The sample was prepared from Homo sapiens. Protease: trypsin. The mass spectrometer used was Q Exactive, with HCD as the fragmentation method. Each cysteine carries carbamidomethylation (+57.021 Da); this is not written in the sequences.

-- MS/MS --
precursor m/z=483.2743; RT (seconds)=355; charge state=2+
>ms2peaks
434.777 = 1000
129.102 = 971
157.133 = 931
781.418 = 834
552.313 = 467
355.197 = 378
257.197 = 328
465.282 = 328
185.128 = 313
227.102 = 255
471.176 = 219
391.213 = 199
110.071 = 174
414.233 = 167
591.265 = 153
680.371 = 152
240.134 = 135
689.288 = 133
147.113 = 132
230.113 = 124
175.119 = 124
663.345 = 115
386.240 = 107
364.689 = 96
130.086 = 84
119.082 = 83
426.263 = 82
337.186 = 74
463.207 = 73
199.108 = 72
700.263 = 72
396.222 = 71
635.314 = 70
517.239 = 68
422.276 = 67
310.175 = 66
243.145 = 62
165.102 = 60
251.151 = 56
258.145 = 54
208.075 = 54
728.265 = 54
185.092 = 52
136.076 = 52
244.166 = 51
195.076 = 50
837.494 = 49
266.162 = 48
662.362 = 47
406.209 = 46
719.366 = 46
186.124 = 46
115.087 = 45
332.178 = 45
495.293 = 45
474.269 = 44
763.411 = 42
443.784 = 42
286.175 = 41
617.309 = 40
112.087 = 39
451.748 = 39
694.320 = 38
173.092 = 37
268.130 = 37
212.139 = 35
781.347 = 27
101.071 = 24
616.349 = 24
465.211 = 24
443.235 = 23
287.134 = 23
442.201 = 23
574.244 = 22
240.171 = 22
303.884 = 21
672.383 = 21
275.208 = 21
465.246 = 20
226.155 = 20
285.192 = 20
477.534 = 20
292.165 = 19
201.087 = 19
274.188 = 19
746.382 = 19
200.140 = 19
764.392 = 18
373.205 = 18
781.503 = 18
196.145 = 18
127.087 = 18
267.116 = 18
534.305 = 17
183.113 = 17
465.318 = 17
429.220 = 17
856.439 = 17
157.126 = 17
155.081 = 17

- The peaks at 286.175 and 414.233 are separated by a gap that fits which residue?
  The two peaks differ by 128.058; this matches glutamine (Q), residue mass 128.059.

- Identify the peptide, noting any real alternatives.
  AITQGGKYK (99%)

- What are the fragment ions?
  147.113: y1 | 310.175: y2 | 495.293: y4 | 552.313: y5 | 680.371: y6 | 781.418: y7 | 391.213: y7 2+ | 185.128: b2 | 286.175: b3 | 414.233: b4 | 129.102: y1-H2O | 130.086: y1-NH3 | 292.165: y2-H2O | 663.345: y6-NH3 | 332.178: y6-NH3 2+ | 763.411: y7-H2O | 764.392: y7-NH3 | 396.222: b4-H2O | 157.133: a2 | 386.240: a4 | 474.269: parent-H2O 2+ | 243.145: internal GGK | 287.134: internal TQG | 406.209: internal GGKY | 101.071: imm Q | 136.076: imm Y

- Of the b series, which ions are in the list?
  b2, b3 and b4.

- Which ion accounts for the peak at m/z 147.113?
  m/z 147.113 corresponds to y1, i.e. the last residue (K), charge 1+.

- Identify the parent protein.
  Titin (TTN, Q8WZ42), residues 33818 to 33826.